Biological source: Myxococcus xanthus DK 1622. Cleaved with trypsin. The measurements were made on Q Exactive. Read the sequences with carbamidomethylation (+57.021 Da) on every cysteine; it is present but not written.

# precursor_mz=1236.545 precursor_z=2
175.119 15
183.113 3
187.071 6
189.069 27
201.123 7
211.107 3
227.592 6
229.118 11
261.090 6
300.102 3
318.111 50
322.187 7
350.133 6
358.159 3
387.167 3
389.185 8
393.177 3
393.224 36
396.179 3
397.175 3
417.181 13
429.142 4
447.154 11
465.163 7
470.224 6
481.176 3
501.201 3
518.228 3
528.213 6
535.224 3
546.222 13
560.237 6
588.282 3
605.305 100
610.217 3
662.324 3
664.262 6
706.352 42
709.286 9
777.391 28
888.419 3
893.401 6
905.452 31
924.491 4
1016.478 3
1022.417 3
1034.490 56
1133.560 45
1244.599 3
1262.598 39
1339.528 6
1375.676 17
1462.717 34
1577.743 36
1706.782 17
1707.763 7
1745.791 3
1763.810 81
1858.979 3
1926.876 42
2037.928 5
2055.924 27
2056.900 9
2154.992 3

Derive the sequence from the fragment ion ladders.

The precursor, m/z 1236.545 with charge state 2+, has neutral mass 2471.075 Da.

y series from the C-terminal end, starting value H2O + H+ (19.018):
y1 175.119: +156.101 = R
y2 322.187: +147.068 = F
y3 393.224: +71.037 = A
y5 605.305: +212.081 = a gap that may be D + P (this step gives no order)
y6 706.352: +101.047 = T
y7 777.391: +71.039 = A
y8 905.452: +128.061 = Q
y9 1034.490: +129.038 = E
y10 1133.560: +99.070 = V
y11 1262.598: +129.038 = E
y12 1375.676: +113.078 = L/I
y13 1462.717: +87.041 = S
y14 1577.743: +115.026 = D
y15 1706.782: +129.039 = E
y16 1763.810: +57.028 = G
y17 1926.876: +163.066 = Y
y18 2055.924: +129.048 = E
y19 2154.992: +99.068 = V
MH+ exceeds the last y ion by 317.09, corresponding to unidentified residues

b series, N-terminal residue first, counted from a proton (1.007):
b2 189.069: +188.062 = a gap that may be G + M, or S + T (this step gives no order)
b3 318.111: +129.042 = E
b4 417.181: +99.070 = V
b5 546.222: +129.041 = E
b6 709.286: +163.064 = Y
b ion 1339.528: +630.242 = unidentified residues

Sequence with mass gaps: {188.062}EVEYGEDSLEVEQAT{212.081}AFR. Read L as L or I.

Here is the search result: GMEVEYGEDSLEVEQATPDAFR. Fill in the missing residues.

Gap 188.062 -> GM (188.062)
Gap 212.081 -> PD (212.080)
Peptide mass: 2471.080 Da (calculated).

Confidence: very high
Interpreted peaks:
- 175.119: y(1) +R
- 322.187: y(2) +F
- 393.224: y(3) +A
- 605.305: y(5) +PD
- 706.352: y(6) +T
- 777.391: y(7) +A
- 905.452: y(8) +Q
- 1034.490: y(9) +E
- 1133.560: y(10) +V
- 1262.598: y(11) +E
- 1375.676: y(12) +L
- 1462.717: y(13) +S
- 1577.743: y(14) +D
- 1706.782: y(15) +E
- 1763.810: y(16) +G
- 1926.876: y(17) +Y
- 2055.924: y(18) +E
- 2154.992: y(19) +V
- 189.069: b(2) +GM
- 318.111: b(3) +E
- 417.181: b(4) +V
- 546.222: b(5) +E
- 709.286: b(6) +Y
- 1339.528: b(12)
- 588.282: y(5)-NH3
- 888.419: y(8)-NH3
- 1016.478: y(9)-H2O
- 1244.599: y(11)-H2O
- 1745.791: y(16)-H2O
- 300.102: b(3)-H2O
- 528.213: b(5)-H2O
- 389.185: a(4)
- 518.228: a(5)
- 183.113: internal SL-H2O
- 187.071: internal GE
- 201.123: internal SL
- 211.107: internal EV-H2O
- 229.118: internal EV
- 261.090: internal ME
- 350.133: internal EYG
- 358.159: internal EVE
- 465.163: internal YGED